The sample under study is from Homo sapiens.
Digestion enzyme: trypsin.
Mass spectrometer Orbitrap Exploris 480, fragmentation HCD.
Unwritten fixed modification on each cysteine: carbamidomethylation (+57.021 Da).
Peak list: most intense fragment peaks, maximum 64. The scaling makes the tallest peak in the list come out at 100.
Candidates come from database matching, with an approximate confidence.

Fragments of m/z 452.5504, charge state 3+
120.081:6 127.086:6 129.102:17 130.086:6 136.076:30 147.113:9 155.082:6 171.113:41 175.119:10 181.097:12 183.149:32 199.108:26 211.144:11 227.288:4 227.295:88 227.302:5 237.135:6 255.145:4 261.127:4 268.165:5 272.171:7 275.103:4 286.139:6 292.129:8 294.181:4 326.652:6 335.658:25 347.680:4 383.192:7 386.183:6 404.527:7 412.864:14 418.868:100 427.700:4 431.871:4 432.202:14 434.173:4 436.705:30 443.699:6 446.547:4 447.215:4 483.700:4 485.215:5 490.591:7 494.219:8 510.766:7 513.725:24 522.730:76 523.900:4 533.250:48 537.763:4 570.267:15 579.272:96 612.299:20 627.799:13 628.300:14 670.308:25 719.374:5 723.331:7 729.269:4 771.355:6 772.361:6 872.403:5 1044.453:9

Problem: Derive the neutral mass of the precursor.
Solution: 1354.629 Da, the result of (m/z minus 1.00728) times 3.

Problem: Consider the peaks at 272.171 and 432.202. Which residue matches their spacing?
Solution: Gap of 160.031 observed, consistent with residue mass 160.031 for cysteine (C) with carbamidomethylation.

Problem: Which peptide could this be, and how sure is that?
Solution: TPLGDTTHTCPR
Assignment confidence: very high

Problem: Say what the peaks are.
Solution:
m/z 171.113: a2
m/z 175.119: y1
m/z 181.097: b2-H2O
m/z 183.149: internal PL-CO
m/z 199.108: b2
m/z 211.144: internal PL
m/z 255.145: y2-NH3
m/z 268.165: internal PLG
m/z 272.171: y2
m/z 286.139: internal LGD
m/z 294.181: b3-H2O
m/z 326.652: y5-H2O²⁺
m/z 335.658: y5²⁺
m/z 383.192: internal PLGD
m/z 386.183: y6²⁺
m/z 418.868: y11³⁺
m/z 427.700: y7-H2O²⁺
m/z 432.202: y3
m/z 436.705: y7²⁺
m/z 446.547: parent-H2O³⁺
m/z 485.215: y8-H2O²⁺
m/z 494.219: y8²⁺
m/z 513.725: y9-H2O²⁺
m/z 522.730: y9²⁺
m/z 533.250: y4
m/z 570.267: y10-H2O²⁺
m/z 579.272: y10²⁺
m/z 627.799: y11²⁺
m/z 628.300: y11²⁺ isotope
m/z 670.308: y5
m/z 771.355: y6
m/z 872.403: y7
m/z 1044.453: y9